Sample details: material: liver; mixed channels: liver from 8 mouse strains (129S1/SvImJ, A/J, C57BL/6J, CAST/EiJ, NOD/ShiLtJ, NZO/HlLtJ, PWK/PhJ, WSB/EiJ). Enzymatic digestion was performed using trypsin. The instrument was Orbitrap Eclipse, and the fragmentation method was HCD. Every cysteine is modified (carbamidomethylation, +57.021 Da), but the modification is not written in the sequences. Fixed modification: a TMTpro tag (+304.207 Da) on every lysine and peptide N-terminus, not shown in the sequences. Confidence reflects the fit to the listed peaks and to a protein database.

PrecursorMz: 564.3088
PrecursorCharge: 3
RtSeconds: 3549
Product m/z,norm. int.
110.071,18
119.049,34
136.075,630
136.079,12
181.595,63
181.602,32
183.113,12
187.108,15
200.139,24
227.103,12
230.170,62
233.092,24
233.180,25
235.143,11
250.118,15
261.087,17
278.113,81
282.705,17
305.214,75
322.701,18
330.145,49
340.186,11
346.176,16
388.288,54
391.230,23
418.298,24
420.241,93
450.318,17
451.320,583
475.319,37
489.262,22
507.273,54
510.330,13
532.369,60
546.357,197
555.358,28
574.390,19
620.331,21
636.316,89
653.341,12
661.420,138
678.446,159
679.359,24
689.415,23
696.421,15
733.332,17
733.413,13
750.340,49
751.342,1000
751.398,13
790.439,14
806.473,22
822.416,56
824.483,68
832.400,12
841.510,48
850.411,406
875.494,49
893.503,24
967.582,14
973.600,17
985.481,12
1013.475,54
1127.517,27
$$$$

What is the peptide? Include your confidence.
DSEDVYNLK
P(correct): 99%

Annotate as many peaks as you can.
451.320 -> y1 | 282.705 -> y2++ | 678.446 -> y3 | 841.510 -> y4 | 420.241 -> b1 | 507.273 -> b2 | 636.316 -> b3 | 751.342 -> b4 | 850.411 -> b5 | 1013.475 -> b6 | 1127.517 -> b7 | 661.420 -> y3-NH3 | 824.483 -> y4-NH3 | 489.262 -> b2-H2O | 733.332 -> b4-H2O | 832.400 -> b5-H2O | 822.416 -> a5 | 985.481 -> a6 | 250.118 -> internal YN-CO | 278.113 -> internal YN | 136.075 -> immonium Y | 305.214 -> intact tag

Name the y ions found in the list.
y1, y2, y3 and y4.

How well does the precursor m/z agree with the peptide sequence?
By calculation the m/z is 564.3096, which means an error of -1.5 ppm.

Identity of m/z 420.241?
The peak at m/z 420.241 is assigned to b1, which represents the first residue (D), charge 1+.